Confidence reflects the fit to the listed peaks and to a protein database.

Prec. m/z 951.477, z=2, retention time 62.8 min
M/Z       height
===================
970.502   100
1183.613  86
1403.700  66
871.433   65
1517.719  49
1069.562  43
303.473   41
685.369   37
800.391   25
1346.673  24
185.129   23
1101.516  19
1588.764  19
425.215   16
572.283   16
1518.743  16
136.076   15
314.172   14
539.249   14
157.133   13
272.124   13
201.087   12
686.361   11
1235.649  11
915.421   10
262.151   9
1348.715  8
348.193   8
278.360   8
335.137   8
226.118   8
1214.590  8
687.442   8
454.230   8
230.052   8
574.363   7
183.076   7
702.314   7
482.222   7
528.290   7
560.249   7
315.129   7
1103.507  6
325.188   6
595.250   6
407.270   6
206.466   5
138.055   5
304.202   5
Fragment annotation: 970.502: y8; 1183.613: y10; 1403.700: y12; 871.433: y7; 1069.562: y9; 685.369: y5; 800.391: y6; 1346.673: y11; 185.129: b2; 1588.764: y14; 425.215: y3; 572.283: y4; 136.076: immonium Y; 314.172: b3; 539.249: b6-NH3; 157.133: a2; 272.124: int. AEA; 201.087: int. AE; 915.421: b9-NH3; 262.151: y2; 335.137: int. NGY; 183.076: int. AE-H2O; 702.314: b7-NH3; 482.222: b5-NH3; 315.129: int. EAN
Suggested sequence: LAEANGYNVVADLFYSR
ID confidence: high, 99%
Not ruled out: none found
Explained intensity: 71%; Observed mass: 1900.939 Da; Residues whose order the peaks leave open: L1-A2, A4-N5, S16-R17

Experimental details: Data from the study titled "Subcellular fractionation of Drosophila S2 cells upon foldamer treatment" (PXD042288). Organism of origin: Drosophila melanogaster. Sample details: material: cultured cells; medium: Schneider's Drosophila medium; time: 48 h. Enzyme used for proteolysis: trypsin. These are HCD spectra acquired on Q Exactive HF.